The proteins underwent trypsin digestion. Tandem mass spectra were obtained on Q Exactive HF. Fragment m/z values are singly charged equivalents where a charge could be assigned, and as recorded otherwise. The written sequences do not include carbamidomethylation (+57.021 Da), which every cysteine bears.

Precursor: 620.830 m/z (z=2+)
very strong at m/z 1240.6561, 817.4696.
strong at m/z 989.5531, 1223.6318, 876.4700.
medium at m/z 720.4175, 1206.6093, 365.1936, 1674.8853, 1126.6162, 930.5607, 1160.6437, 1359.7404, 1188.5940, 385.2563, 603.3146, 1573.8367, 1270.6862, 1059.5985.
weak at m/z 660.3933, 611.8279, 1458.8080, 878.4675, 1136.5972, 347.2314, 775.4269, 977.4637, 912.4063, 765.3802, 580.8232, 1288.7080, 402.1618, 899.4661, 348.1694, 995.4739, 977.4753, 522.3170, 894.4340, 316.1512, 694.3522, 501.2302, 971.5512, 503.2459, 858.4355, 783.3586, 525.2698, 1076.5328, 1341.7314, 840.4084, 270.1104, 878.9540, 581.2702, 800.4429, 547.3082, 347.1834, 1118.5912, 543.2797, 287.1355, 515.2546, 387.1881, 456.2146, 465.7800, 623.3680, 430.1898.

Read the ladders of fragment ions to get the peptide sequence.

The precursor sits at m/z 620.830 with charge 2+, so the neutral mass is 1239.645 Da.

From the C-terminus, the y series, with water plus one proton (19.018) as its origin:
y? 347.2314: +328.2136 = an open gap
y? 547.3082: +200.0768 = a gap that could be A + E
y? 660.3933: +113.0851 = L/I
y? 775.4269: +115.0336 = D
y? 876.4700: +101.0431 = T
y? 989.5531: +113.0831 = L/I
y? 1126.6162: +137.0631 = H
Last y ion to MH+: 114.04 = N

b series, read from the N-terminus, starting from a proton (1.007):
b? 365.1936: +364.1863 = an open gap
b? 581.2702: +216.0766 = a gap that could be D + T, or E + S
b? 694.3522: +113.0820 = L/I
b? 765.3802: +71.0280 = A
b? 894.4340: +129.0538 = E
b? 995.4739: +101.0399 = T
Last b ion to MH+ minus water: 227.17 = a gap that could be K + V

From these steps alone: NHLTDLAET(227.17 Da). Read L as L or I.

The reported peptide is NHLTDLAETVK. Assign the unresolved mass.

227.17 Da is VK, whose residues add up to 227.163.
The whole peptide comes to 1239.646 Da, against 1239.645 measured.

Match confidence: 99%
Labelled peaks:
precursor: 1240.6561
y9: 989.5531
y8: 876.4700
b3: 365.1936
y10: 1126.6162
y6: 660.3933
precursor-H2O 2+: 611.8279
y3: 347.2314
y7: 775.4269
b9-H2O: 977.4637
b7: 765.3802
b3-NH3: 348.1694
b9: 995.4739
b8: 894.4340
b6: 694.3522
y9-H2O: 971.5512
b10-H2O: 1076.5328
b5: 581.2702
y5: 547.3082
b3-H2O: 347.1834